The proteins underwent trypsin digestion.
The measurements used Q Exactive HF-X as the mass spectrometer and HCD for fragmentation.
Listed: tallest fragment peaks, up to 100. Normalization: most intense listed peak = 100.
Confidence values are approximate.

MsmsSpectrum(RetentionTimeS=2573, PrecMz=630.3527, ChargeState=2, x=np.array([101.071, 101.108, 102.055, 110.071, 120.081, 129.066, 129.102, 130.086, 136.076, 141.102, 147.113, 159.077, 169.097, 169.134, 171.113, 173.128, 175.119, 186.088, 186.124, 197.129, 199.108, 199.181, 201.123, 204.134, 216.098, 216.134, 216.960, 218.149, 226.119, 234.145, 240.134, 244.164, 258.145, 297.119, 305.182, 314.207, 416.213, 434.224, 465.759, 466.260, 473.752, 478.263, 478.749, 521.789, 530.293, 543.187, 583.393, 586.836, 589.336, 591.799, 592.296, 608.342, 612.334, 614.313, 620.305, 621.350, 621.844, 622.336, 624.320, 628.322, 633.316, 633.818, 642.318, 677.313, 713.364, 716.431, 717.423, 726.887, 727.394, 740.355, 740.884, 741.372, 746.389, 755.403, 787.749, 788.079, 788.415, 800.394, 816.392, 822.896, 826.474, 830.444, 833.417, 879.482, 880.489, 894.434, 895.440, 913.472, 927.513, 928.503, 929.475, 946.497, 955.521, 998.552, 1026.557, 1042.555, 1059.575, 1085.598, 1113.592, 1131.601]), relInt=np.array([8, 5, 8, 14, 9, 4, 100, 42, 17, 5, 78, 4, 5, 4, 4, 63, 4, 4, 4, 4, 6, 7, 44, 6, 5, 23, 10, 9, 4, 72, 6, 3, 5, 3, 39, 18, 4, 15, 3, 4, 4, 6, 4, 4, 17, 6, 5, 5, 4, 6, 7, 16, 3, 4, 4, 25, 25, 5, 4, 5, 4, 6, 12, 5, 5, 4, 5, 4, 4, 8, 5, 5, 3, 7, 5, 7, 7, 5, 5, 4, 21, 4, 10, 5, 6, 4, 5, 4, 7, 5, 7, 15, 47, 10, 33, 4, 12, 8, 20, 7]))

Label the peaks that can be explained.
147.113 -> y1 +K; 234.145 -> y2 +S; 305.182 -> y3 +A; 434.224 -> y4 +E; 677.313 -> y6 +NE; 833.417 -> y7 +R; 946.497 -> y8 +L; 473.752 -> y8^2+; 1059.575 -> y9 +I; 530.293 -> y9^2+; 586.836 -> y10^2+ +L; 201.123 -> b2 +SL; 314.207 -> b3 +I; 583.393 -> b5 +LR; 826.474 -> b7 +NE; 955.521 -> b8 +E; 478.263 -> b8^2+; 1026.557 -> b9 +A; 1113.592 -> b10 +S; 129.102 -> y1-H2O; 130.086 -> y1-NH3; 216.134 -> y2-H2O; 416.213 -> y4-H2O; 816.392 -> y7-NH3; 929.475 -> y8-NH3; 1042.555 -> y9-NH3; 173.128 -> a2; 1085.598 -> a10; 621.350 -> prec-H2O^2+; 621.844 -> prec-NH3^2+; 159.077 -> int AS; 101.108 -> Imm-K; 102.055 -> Imm-E

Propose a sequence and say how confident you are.
SLILRNEEASK
Match probability: 0.99

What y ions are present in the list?
y1, y2, y3, y4, y6, y7, y8, y9 and y10.